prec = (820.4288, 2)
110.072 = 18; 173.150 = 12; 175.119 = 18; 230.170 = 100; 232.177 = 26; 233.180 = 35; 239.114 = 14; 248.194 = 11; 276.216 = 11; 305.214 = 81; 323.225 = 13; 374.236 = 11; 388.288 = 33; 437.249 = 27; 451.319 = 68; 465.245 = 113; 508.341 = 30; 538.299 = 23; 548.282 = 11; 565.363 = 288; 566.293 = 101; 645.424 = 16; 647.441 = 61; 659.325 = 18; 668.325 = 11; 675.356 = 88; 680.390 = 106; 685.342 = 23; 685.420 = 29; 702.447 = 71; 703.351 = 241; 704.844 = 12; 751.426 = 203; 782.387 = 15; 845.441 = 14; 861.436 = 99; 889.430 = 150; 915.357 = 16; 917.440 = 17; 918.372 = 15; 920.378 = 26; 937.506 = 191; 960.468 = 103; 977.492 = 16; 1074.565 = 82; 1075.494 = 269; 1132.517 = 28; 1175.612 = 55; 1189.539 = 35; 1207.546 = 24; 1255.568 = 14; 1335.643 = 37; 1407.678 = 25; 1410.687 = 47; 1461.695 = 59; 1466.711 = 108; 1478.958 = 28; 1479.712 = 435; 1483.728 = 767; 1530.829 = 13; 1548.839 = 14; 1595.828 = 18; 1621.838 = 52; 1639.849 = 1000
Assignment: (+304.21)-C(+57.02)THWADGGK(+304.21), very strong, 99%
Mods: a TMTpro tag on the N-terminus, carbamidomethylation on C1 and a TMTpro tag on K9; Monoisotopic mass: 1638.8434 Da; Explained intensity: 60%; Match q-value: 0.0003; Protein: formate--tetrahydrofolate ligase (LOC103051435, A0A9F2R4K0); Taxon: Python bivittatus; Measured neutral mass: 1638.843 Da
Ion assignments: 1639.85 (precursor); 565.36 (y3); 1075.49 (b6); 703.35 (b3); 751.43 (y5); 937.51 (y6); 889.43 (b4); 465.25 (b1); 680.39 (y4); 960.47 (b5); 566.29 (b2); 861.44 (a4); 675.36 (a3); 1074.57 (y7); 305.21 (cleaved tag); 451.32 (y1); 1175.61 (y8); 1189.54 (b8); 508.34 (y2); 1132.52 (b7); 437.25 (a1); 538.30 (a2); 685.34 (b3-H2O); 110.07 (imm(H)); 548.28 (b2-H2O)

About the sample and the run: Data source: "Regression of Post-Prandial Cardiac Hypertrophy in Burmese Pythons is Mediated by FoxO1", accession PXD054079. Sample source (organism): Python bivittatus. Ventricle lysed in SDS buffer, reduced/alkylated, SP3 digestion with Lys-C/trypsin, TMTpro 16-plex labelling, high-pH reversed-phase fractionation into 12 fractions, nano C18 LC on Q Exactive HF-X, HCD MS2 data-dependent top-15. Experimental condition: material: heart ventricle tissue; mixed: pooled feeding timepoints (TMT multiplex). Peptides were produced with trypsin as the protease. Instrument | Q Exactive HF-X. Multiply charged fragments may be listed at their singly charged m/z, since the data were charge-deconvoluted.